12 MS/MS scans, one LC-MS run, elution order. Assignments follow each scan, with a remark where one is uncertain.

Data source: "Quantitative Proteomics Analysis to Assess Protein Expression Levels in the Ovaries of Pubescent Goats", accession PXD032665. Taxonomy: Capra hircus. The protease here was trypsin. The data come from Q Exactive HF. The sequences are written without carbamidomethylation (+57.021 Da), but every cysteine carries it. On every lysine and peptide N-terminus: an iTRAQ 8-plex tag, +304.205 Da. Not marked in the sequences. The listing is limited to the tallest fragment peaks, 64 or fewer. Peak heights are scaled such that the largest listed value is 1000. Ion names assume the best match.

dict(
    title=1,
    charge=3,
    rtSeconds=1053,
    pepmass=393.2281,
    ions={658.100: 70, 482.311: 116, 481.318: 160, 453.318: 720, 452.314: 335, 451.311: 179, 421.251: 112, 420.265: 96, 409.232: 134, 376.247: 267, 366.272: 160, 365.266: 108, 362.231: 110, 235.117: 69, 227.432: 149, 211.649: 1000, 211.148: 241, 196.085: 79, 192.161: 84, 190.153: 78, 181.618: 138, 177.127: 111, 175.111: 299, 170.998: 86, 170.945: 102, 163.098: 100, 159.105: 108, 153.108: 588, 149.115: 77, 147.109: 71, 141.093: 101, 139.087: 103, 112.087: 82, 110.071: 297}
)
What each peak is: -
Best hit: none found

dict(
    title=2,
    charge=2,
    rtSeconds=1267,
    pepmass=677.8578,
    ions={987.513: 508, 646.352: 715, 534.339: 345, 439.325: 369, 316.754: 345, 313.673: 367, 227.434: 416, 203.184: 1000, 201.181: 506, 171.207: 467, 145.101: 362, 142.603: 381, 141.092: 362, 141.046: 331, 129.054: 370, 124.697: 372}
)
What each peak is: -
Best hit: none found

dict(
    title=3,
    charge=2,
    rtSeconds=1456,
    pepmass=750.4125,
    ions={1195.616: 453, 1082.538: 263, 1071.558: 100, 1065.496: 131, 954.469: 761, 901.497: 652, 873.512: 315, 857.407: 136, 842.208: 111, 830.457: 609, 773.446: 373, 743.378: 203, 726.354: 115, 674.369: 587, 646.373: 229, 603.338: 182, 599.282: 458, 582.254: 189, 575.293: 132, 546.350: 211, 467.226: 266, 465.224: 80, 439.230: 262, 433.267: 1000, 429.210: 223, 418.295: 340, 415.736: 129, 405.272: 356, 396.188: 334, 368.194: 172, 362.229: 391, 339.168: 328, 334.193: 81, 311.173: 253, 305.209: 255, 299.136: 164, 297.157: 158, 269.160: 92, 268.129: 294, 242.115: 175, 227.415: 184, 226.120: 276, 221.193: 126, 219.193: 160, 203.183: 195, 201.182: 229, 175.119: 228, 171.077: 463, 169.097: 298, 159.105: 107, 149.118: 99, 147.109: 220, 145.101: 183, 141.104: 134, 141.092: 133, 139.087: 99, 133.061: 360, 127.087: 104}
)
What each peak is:
y1 +R	175.12
y5	575.29
y7 +PA	743.38
y8 +N	857.41
y8²⁺	429.21
y9 +P	954.47
y10 +Q	1082.54
b1 +I	418.30
b2 +Q	546.35
y7-NH3	726.35
y10-NH3	1065.50
whole tag	305.21
Best hit: IQPNPASQNAR - 85%
Calculated mass: 1498.8159 Da | Explained intensity: 20% | Backbone bonds with an ion: 6 of 10

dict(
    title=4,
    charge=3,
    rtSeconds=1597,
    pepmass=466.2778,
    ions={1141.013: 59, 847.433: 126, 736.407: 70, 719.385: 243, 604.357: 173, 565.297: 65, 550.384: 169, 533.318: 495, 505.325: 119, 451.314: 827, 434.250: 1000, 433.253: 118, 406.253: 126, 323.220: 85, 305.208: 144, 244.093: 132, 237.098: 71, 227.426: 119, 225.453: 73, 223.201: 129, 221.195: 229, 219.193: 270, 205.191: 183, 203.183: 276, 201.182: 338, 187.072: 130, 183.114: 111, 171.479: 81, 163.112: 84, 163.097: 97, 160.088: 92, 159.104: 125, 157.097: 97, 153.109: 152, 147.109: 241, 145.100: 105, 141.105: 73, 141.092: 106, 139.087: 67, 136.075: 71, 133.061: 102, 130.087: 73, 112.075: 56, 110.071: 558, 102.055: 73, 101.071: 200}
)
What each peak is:
y1 +K	451.31
y2 +V	550.38
b1 +E	434.25
b2 +V	533.32
b3 +A	604.36
b4 +D	719.39
b5 +Q	847.43
a1	406.25
a2	505.33
immonium Q	101.07
immonium E	102.06
whole tag	305.21
Best hit: EVADQVK - 90%
Calculated mass: 1395.8183 Da | Explained intensity: 44% | Backbone bonds with an ion: 6 of 6

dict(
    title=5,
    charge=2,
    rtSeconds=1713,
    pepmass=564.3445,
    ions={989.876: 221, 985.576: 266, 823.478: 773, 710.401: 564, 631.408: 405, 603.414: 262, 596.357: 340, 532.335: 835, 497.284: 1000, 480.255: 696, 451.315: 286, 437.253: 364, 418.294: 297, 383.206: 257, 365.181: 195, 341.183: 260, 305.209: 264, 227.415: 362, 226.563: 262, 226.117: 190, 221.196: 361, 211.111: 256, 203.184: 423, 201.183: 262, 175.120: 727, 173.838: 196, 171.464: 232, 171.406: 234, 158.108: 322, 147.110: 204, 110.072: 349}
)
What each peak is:
y1 +R	175.12
y4 +PPQ	497.28
y5 +V	596.36
y6 +N	710.40
b1 +I	418.29
b2 +N	532.34
b3 +V	631.41
y3-NH3	383.21
y4-NH3	480.26
a3	603.41
int. PQ	226.12
Best hit: INVPPQR - 55%

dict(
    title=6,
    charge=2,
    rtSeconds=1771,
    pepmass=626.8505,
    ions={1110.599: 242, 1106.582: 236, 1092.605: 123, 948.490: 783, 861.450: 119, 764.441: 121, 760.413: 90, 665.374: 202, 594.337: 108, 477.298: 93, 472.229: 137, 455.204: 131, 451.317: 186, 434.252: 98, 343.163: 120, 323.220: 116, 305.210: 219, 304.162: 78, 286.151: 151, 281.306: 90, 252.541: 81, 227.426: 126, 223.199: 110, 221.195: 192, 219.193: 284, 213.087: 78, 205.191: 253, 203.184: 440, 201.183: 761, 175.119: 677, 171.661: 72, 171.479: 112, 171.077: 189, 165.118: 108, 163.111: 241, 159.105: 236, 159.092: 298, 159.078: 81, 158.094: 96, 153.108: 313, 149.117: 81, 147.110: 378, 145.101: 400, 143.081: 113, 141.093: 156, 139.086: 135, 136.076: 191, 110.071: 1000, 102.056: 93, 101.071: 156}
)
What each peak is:
y1 +R	175.12
y6	760.41
y7 +T	861.45
b3 +STT	594.34
b4 +A	665.37
b5 +V	764.44
y1-NH3	158.09
y2-NH3	286.15
y3-NH3	472.23
immonium Q	101.07
immonium W	159.09
whole tag	305.21
Best hit: STTAVWQR - 90%
Calculated mass: 1251.6878 Da | Explained intensity: 22% | Backbone bonds with an ion: 6 of 7

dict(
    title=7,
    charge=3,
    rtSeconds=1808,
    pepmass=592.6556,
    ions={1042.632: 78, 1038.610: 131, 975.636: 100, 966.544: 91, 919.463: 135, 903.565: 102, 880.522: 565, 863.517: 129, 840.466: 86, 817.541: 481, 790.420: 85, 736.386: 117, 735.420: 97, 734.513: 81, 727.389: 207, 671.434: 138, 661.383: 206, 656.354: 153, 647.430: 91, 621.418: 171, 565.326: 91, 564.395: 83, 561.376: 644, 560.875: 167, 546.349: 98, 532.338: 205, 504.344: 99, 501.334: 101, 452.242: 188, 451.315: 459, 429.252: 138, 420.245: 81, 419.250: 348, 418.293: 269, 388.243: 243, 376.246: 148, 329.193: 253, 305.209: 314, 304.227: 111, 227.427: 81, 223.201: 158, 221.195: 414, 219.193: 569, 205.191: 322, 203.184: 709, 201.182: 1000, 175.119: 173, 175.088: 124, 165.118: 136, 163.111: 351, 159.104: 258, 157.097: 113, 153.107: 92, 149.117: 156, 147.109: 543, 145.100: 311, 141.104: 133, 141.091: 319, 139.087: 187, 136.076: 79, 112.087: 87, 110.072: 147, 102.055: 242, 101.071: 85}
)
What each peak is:
y1 +R	175.12
y3 +PG	329.19
y8²⁺	429.25
b1 +L	418.29
b2 +Q	546.35
b3 +D	661.38
b4 +E	790.42
b5 +E	919.46
y6-NH3	656.35
y7-NH3	727.39
y8-NH3	840.47
y8-H2O²⁺	420.25
immonium Q	101.07
immonium E	102.06
immonium R-NH3	112.09
Best hit: LQDEELASTRPGR - 80%

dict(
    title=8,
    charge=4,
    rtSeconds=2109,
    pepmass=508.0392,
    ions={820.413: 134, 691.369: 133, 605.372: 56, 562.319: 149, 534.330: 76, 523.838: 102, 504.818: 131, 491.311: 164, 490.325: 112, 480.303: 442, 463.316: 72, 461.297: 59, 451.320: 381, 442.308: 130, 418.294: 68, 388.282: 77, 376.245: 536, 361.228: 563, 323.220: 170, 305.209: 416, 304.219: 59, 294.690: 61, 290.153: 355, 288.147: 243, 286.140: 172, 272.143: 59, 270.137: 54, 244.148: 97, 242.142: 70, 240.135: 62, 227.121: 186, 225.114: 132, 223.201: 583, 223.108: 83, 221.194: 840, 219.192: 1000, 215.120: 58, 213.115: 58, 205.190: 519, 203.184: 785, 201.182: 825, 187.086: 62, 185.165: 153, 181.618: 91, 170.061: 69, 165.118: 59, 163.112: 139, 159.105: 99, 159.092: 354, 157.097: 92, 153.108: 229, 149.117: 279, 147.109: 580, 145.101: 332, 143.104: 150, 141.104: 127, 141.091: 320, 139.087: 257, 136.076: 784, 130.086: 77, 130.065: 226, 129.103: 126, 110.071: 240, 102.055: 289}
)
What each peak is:
y1 +K	451.32
y2²⁺ +K	442.31
y3²⁺ +Y	523.84
y4²⁺ +Y	605.37
b1 +A	376.25
b2 +W	562.32
b3 +E	691.37
b4 +E	820.41
a2	534.33
immonium E	102.06
immonium Y	136.08
immonium W	159.09
whole tag	305.21
Best hit: AWEEYYKK - 95%
Calculated mass: 2028.1448 Da | Explained intensity: 23% | Backbone bonds with an ion: 7 of 7

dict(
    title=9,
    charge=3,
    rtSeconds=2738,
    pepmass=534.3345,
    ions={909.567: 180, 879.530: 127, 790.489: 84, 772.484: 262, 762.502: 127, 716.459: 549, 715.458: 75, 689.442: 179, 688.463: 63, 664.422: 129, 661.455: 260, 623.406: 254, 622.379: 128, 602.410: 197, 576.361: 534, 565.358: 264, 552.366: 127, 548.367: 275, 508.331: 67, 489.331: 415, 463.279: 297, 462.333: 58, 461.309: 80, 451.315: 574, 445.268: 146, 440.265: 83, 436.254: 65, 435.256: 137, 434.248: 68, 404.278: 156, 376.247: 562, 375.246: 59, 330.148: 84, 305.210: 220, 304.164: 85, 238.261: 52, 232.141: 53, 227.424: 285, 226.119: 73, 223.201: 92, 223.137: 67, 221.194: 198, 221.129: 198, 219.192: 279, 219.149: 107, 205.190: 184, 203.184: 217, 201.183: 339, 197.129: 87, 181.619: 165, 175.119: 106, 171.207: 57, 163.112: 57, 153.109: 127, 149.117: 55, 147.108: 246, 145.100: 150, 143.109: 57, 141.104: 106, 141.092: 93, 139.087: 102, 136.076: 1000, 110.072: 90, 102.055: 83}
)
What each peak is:
y1 +K	451.32
y2 +T	552.37
y3 +A	623.41
b1 +A	376.25
b2 +I	489.33
b3 +L	602.41
b4 +N	716.46
b5 +Y	879.53
a4	688.46
immonium Y	136.08
whole tag	305.21
Best hit: AILNYVATK - 98%
Calculated mass: 1599.9810 Da | Explained intensity: 35% | Backbone bonds with an ion: 8 of 8

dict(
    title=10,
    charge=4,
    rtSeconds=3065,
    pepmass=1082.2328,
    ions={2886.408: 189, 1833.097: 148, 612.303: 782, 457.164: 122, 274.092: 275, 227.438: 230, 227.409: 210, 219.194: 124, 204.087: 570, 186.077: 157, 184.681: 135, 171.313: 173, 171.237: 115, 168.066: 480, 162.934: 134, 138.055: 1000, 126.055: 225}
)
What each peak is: -
Best hit: unassigned

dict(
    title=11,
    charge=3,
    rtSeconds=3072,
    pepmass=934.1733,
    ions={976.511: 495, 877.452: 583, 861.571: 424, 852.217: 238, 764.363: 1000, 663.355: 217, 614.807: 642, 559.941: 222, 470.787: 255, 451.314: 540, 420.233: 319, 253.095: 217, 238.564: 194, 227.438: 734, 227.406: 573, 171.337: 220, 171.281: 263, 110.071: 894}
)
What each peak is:
y1 +K	451.31
y5	861.57
b1 +D	420.23
b4 +TQD	764.36
b5 +I	877.45
b6 +V	976.51
b8²⁺ +HD	614.81
immonium H	110.07
Best hit: DTQDIVHDLESPGIDPSIIK - 90%
Calculated mass: 2799.5116 Da | Explained intensity: 61% | Backbone bonds with an ion: 7 of 19

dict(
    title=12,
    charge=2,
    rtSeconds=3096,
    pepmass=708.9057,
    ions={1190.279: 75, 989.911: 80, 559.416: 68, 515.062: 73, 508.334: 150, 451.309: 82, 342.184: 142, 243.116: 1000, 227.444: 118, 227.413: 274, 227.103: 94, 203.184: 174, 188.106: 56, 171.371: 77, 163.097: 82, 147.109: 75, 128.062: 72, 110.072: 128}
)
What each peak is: -
Best hit: no reliable match